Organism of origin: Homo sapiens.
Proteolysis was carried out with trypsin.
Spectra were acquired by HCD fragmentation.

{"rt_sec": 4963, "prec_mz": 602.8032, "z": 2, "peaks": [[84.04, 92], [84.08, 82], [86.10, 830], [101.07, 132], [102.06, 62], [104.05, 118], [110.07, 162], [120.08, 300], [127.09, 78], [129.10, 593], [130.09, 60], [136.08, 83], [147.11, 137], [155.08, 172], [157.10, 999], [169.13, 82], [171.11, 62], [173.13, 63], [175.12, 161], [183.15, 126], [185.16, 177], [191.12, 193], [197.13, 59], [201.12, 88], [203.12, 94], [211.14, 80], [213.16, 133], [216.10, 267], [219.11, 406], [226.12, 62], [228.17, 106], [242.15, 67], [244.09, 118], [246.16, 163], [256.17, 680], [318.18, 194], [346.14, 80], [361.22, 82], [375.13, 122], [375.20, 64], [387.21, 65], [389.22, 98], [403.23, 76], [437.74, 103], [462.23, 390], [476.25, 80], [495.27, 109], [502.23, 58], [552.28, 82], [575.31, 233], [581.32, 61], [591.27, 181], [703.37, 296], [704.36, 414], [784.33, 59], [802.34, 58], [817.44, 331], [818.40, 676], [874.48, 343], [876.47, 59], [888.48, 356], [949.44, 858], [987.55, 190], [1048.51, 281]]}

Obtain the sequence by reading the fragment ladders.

A precursor at m/z 602.8032 with charge 2+ means a neutral mass of 1203.592 Da.

y series, read from the C-terminus, starting from water plus a proton (19.018):
y1 175.12: +156.10 = R
y2 246.16: +71.04 = A
y3 375.20: +129.04 = E
y4 462.23: +87.03 = S
y5 575.31: +113.08 = L/I
y6 703.37: +128.06 = Q
y7 818.40: +115.03 = D
y8 949.44: +131.04 = M
y9 1048.51: +99.07 = V
The whole peptide (MH+) lies 156.09 above the last y ion, matching perhaps R, or G + V (order unknown)

Reading from the N-terminal end, the b series starts at a proton (1.007):
b? 157.10: +156.09 = perhaps R, or G + V (order unknown)
b? 256.17: +99.07 = V
b? 387.21: +131.04 = M
b? 502.23: +115.02 = D

Reading, N- to C-terminus: [156.09 Da]VMDQLSEAR (unresolved stretches are given as masses). L is written for L/I.

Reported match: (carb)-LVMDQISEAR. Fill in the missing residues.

(carb)-L accounts for the 156.09 gap (calc. 156.090).
Peptide mass: 1203.592 Da (calculated).

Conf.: 99%
Assigned peaks: imm E-H2O 84.04, imm L/I 86.10, imm Q 101.07, imm E 102.06, imm M 104.05, a_1 129.10, b_1 157.10, internal IS-CO 173.13, y_1 175.12, internal IS 201.12, internal DQ-CO 216.10, a_2 228.17, internal QI 242.15, internal DQ 244.09, y_2 246.16, b_2 256.17, internal VMD 346.14, internal MDQ 375.13, y_3 375.20, b_3 387.21, y_4 462.23, b_4 502.23, y_5 575.31, y_6 703.37, y_7 818.40, y_8 949.44, y_9 1048.51